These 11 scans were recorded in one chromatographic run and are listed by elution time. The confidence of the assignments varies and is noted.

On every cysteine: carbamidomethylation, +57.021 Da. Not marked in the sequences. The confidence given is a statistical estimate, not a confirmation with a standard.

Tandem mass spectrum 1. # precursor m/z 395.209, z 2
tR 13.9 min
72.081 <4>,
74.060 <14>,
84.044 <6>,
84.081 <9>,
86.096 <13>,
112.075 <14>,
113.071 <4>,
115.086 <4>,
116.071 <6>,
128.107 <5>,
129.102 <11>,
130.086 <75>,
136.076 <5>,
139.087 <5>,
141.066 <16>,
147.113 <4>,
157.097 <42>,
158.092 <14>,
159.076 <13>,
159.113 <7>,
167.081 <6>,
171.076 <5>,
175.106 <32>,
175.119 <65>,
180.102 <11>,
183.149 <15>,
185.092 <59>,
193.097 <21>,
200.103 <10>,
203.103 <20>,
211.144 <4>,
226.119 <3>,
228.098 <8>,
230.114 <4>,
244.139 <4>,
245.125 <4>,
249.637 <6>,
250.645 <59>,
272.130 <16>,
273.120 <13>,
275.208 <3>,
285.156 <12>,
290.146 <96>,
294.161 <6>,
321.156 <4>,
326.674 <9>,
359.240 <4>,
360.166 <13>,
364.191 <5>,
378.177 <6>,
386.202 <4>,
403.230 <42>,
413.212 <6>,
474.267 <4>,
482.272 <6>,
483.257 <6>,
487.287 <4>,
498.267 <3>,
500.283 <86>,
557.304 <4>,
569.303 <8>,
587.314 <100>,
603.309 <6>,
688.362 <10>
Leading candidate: TGEVIDR
Certainty: 0.70
Other possibilities: anything else [0.30]
Precursor neutral mass: 788.403 Da
Peak annotations: immonium V = 72.081, a(1) = 74.060, immonium E-H2O = 84.044, immonium L/I = 86.096, b(2)-H2O = 141.066, y(1)-NH3 = 158.092, b(2) = 159.076, y(1) = 175.119, y(2)-NH3 = 273.120, y(2) = 290.146, precursor-H2O++ = 386.202, y(3) = 403.230, y(6) = 688.362

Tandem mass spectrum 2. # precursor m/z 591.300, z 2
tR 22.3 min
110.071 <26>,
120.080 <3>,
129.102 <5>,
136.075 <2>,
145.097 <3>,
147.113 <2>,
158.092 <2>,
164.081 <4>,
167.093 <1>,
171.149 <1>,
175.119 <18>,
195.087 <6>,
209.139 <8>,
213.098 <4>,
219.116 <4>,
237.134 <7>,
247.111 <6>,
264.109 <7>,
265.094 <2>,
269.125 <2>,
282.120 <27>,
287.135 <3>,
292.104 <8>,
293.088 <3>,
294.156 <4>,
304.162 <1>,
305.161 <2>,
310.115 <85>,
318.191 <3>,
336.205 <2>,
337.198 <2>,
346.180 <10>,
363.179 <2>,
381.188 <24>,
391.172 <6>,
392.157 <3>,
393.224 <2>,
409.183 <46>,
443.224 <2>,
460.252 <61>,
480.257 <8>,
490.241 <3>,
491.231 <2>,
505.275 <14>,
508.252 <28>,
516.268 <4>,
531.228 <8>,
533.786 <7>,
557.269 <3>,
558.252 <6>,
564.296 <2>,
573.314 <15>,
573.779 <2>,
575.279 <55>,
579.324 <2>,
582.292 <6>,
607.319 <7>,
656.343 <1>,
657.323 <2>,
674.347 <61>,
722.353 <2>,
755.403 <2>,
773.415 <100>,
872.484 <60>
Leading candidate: none found
Precursor neutral mass: 1180.585 Da

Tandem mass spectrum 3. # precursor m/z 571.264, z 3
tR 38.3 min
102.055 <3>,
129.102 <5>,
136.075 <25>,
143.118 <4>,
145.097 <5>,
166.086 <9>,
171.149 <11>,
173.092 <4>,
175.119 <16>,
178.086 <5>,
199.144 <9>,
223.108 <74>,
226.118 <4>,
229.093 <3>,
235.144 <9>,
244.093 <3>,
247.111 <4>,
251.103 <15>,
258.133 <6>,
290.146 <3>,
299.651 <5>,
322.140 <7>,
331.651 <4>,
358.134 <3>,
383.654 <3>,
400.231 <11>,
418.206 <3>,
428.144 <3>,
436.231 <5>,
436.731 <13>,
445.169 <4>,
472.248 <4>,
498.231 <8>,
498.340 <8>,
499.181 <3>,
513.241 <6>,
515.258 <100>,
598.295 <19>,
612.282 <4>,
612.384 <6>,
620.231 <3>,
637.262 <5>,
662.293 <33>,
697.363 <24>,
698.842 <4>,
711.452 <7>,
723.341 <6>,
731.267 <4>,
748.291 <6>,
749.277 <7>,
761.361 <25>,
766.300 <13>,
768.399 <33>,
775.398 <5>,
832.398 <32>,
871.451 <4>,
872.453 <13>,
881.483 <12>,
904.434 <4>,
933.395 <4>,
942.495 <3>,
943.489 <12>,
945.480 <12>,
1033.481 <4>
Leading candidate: none found
Precursor neutral mass: 1710.770 Da
Several fragments fit a peptide of similar m/z: SYASNNELAVM(+15.99)PQDR (3+, m/z 570.93): y(1) = 175.119, b(2) = 251.103, y(2) = 290.146, b(3) = 322.140, y(3) = 418.206, y(4) = 515.258, b(6) = 637.262, y(5) = 662.293, y(6) = 761.361, b(7) = 766.300, y(7) = 832.398, y(8) = 945.480

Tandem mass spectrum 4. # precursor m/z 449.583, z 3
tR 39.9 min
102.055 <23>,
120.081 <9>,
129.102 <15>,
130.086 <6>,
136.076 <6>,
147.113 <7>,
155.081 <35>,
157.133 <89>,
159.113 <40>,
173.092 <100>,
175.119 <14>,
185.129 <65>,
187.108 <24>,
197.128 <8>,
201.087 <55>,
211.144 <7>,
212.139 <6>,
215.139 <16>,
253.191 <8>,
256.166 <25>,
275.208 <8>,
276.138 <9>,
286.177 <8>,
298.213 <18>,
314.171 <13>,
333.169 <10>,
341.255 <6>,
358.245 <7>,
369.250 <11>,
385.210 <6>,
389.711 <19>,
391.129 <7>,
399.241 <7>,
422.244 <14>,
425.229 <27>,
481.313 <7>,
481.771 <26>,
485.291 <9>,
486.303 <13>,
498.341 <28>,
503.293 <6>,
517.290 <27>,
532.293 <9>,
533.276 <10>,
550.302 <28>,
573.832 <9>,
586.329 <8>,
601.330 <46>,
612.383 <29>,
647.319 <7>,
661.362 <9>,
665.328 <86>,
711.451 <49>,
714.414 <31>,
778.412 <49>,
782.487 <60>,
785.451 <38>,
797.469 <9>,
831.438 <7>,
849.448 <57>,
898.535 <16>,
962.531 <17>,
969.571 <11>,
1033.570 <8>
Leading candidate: unassigned
Precursor neutral mass: 1345.727 Da

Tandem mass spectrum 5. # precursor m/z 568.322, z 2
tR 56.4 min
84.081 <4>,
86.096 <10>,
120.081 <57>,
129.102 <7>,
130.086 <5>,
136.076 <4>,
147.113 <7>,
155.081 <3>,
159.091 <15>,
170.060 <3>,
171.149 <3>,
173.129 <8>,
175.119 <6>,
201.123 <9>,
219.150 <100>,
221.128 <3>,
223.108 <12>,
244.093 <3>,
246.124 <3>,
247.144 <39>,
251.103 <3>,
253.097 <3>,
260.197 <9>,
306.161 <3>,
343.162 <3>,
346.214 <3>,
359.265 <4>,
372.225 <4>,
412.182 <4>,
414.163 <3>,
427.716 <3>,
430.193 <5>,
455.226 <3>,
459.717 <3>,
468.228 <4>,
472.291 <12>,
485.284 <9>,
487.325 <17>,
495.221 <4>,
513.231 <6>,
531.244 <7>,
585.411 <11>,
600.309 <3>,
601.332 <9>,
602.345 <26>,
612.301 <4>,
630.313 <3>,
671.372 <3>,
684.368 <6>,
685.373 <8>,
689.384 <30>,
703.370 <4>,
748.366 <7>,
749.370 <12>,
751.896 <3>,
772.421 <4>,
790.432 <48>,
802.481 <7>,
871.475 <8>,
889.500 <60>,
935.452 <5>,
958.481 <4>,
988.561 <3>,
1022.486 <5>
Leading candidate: unassigned
Precursor neutral mass: 1134.629 Da

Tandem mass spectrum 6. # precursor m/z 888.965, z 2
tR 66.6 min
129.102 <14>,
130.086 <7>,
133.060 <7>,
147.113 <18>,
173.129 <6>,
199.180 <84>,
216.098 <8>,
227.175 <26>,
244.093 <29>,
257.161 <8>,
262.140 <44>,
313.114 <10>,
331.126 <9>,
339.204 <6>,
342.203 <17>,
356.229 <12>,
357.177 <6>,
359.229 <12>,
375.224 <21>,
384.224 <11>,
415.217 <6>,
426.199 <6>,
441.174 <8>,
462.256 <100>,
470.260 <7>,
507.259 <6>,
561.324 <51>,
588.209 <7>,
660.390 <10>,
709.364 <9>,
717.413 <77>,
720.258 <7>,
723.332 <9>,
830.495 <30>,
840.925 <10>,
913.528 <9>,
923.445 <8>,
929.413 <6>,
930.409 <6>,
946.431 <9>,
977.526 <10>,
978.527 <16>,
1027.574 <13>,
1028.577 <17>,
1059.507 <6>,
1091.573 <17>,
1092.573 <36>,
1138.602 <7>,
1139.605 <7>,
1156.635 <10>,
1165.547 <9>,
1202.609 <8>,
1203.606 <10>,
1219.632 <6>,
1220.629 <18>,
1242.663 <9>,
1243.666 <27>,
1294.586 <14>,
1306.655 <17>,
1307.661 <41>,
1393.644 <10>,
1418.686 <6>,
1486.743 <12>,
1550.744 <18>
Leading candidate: no reliable match
Precursor neutral mass: 1775.915 Da

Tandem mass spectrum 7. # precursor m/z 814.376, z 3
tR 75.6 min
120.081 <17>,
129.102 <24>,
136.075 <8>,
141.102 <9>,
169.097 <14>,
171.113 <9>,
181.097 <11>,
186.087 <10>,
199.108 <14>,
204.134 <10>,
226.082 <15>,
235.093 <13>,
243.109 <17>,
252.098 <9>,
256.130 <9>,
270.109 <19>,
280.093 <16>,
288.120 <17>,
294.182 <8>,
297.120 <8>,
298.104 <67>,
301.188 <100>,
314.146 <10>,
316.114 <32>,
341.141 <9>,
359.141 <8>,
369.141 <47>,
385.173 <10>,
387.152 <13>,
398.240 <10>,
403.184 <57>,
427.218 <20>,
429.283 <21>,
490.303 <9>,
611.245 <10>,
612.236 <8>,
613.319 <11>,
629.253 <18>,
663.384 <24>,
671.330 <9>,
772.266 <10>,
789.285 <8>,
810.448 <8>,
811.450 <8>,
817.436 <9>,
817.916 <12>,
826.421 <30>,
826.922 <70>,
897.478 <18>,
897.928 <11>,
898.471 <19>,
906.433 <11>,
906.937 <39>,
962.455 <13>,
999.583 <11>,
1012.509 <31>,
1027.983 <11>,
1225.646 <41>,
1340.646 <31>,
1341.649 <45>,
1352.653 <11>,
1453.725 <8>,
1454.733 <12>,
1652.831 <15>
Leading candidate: unidentified
Precursor neutral mass: 2440.106 Da

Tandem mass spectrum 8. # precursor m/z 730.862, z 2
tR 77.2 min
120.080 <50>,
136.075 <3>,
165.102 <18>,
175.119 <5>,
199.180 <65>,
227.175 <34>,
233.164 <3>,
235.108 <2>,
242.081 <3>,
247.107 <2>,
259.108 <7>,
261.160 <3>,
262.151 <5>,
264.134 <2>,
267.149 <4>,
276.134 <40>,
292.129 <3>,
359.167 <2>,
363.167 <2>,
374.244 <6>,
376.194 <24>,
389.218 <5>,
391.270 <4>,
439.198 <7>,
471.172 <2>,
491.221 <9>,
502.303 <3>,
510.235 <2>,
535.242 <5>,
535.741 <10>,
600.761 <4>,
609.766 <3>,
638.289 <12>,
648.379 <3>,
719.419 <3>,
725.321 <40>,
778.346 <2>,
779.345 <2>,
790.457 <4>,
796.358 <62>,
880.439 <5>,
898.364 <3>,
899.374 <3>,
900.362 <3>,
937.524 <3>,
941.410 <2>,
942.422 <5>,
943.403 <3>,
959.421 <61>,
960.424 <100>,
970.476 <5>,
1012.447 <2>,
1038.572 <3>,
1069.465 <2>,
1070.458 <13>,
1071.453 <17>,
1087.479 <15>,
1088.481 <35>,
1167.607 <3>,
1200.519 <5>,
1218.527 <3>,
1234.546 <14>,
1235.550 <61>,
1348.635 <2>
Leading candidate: none found
Precursor neutral mass: 1459.709 Da

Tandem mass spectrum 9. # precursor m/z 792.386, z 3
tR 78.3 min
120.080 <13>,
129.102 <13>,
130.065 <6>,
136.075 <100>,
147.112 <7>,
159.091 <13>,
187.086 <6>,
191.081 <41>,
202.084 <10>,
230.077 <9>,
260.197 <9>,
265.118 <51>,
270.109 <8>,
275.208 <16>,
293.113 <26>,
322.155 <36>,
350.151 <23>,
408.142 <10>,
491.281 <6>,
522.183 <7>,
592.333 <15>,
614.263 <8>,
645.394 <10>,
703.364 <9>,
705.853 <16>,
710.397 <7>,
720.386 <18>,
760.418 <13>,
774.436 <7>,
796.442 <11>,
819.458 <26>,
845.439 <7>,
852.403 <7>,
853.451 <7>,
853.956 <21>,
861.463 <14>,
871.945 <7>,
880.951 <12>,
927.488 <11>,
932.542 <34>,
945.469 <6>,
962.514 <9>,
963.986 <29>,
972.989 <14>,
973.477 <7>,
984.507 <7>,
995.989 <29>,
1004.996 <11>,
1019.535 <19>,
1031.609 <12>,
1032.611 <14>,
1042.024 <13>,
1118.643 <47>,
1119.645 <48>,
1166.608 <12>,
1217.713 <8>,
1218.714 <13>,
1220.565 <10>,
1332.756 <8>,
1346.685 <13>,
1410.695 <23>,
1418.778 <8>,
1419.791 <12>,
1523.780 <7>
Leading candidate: unknown
Precursor neutral mass: 2374.136 Da
Several fragments fit a peptide of similar m/z: YEDNFDATSNVSVLVQTTDKK (3+, m/z 792.05): y(1) = 147.112, y(2) = 275.208, b(2) = 293.113, b(3) = 408.142, y(4) = 491.281, b(4) = 522.183, y(5) = 592.333, y(6) = 720.386, y(7) = 819.458, y(8) = 932.542, y(9) = 1031.609, y(10) = 1118.643, y(11) = 1217.713, y(13) = 1418.778

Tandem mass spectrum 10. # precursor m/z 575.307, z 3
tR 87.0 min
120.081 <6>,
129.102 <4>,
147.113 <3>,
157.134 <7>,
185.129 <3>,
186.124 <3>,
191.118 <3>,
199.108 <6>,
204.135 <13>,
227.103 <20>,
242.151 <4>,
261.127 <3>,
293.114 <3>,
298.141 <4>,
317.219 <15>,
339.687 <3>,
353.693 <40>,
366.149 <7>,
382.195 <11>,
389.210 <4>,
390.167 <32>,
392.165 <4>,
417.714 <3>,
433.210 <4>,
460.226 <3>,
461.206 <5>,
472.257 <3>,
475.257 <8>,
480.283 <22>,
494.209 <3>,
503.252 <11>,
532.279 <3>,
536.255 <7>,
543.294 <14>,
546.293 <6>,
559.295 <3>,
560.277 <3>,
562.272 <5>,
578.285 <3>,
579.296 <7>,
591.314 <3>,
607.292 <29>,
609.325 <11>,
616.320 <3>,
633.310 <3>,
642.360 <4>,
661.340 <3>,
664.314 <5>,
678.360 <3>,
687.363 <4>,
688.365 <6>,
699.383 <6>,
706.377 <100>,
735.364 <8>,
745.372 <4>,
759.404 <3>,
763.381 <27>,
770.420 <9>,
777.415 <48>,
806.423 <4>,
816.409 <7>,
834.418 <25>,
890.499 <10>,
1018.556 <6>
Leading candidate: FAM(+15.99)LGAVGAIAPEYLGK
Certainty: 0.99
Formula: C80H126N18O22S | Bond coverage: 12 of 16 | Precursor neutral mass: 1722.899 Da | Residues whose order the peaks leave open: F1-M3, L4-G5, V7-G8
Peak annotations: immonium F = 120.081, y(1)-H2O = 129.102, y(1) = 147.113, internal-AI-CO = 157.134, internal-AI = 185.129, y(2)-H2O = 186.124, a(2) = 191.118, internal-PE-CO = 199.108, y(2) = 204.135, internal-PE = 227.103, internal-LGA = 242.151, internal-M(+15.99)L = 261.127, internal-EY = 293.114, internal-APE = 298.141, y(3) = 317.219, y(6)++ = 353.693, b(3) = 366.149, y(7)++ = 389.210, internal-PEY = 390.167, internal-APEY = 461.206, b(5)-CH4SO = 472.257, y(4) = 480.283, internal-PEYL = 503.252, b(5) = 536.255, b(6)-CH4SO = 543.294, a(6) = 579.296, y(5)-H2O = 591.314, b(6) = 607.292, y(5) = 609.325, b(7)-CH4SO = 642.360, y(6)-H2O = 688.365, b(8)-CH4SO = 699.383, y(6) = 706.377, b(8)-H2O = 745.372, y(7)-H2O = 759.404, b(8) = 763.381, b(9)-CH4SO = 770.420, y(7) = 777.415, a(9) = 806.423, b(9)-H2O = 816.409, b(9) = 834.418, y(8) = 890.499

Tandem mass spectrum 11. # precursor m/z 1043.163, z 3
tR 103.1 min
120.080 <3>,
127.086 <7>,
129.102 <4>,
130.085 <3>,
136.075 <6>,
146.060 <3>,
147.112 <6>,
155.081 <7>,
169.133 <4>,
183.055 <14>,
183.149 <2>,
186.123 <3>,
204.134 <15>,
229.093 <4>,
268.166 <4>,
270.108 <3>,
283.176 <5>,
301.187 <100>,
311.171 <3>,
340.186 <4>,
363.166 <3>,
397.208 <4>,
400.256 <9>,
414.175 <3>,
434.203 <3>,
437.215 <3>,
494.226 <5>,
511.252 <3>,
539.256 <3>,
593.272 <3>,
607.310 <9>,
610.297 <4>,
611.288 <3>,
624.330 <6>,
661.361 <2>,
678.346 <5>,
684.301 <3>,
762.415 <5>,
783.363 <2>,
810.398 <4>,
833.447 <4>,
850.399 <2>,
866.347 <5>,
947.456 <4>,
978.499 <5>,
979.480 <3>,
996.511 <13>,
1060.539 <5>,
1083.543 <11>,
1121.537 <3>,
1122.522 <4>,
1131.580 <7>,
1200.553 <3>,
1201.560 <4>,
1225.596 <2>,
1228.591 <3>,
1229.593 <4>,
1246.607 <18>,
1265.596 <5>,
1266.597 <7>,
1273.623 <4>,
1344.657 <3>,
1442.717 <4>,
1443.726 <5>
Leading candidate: none found
Precursor neutral mass: 3126.467 Da

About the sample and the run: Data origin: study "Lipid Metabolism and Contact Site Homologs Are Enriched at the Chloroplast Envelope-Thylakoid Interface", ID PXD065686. Source organism: Lathyrus oleraceus. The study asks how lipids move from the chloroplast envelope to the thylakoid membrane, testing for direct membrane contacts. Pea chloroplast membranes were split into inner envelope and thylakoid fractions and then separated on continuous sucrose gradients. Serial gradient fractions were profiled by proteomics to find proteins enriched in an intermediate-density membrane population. The sample: material: chloroplast membrane fraction; extract: sucrose gradient membrane fraction, in-gel tryptic digest. Protease for the digest: trypsin. The peptides were measured on Orbitrap Eclipse.